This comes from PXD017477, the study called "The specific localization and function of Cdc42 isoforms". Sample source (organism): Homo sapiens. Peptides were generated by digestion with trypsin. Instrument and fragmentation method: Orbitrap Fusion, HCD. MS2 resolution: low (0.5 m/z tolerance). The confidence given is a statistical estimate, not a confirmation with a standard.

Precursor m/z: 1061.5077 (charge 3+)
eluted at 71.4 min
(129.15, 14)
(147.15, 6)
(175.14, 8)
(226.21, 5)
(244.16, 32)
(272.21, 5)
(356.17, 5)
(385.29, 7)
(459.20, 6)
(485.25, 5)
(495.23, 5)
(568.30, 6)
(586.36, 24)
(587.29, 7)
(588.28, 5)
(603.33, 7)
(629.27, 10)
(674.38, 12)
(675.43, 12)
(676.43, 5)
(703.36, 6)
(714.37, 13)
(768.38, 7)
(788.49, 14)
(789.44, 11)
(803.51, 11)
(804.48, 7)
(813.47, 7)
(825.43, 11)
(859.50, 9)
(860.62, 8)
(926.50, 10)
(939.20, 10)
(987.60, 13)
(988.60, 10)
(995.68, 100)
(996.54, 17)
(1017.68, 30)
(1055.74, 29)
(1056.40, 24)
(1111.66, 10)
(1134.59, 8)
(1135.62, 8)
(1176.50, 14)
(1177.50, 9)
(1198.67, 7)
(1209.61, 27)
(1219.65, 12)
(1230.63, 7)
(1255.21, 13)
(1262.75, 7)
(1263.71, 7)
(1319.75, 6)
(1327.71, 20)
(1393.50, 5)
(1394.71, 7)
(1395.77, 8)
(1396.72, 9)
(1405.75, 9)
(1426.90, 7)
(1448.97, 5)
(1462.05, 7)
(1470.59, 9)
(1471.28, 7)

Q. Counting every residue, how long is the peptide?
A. Residues: 28.

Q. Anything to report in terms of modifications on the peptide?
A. None to report.

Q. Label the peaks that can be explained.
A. {"147.15": "y1", "244.16": "y2", "459.20": "y4", "603.33": "y6", "674.38": "y7", "1176.50": "y11", "1405.75": "y13", "703.36": "y13++", "803.51": "y15++", "675.43": "b5", "788.49": "b6", "859.50": "b7", "987.60": "b8", "1134.59": "b9", "1262.75": "b10", "1470.59": "b26++", "226.21": "y2-H2O", "586.36": "y6-NH3", "129.15": "a1 or y1-H2O", "1055.74": "parent-H2O+++", "587.29": "y6-NH3 iso1", "676.43": "b5 iso1", "988.60": "b8 iso1", "1135.62": "b9 iso1", "1177.50": "y11 iso1"}

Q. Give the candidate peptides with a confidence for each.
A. {"RIEEFLAQFQSLDAETKEEEDASGSQPK": 0.99}

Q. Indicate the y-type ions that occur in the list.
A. y1, y2, y4, y6, y7, y11, y13 and y15.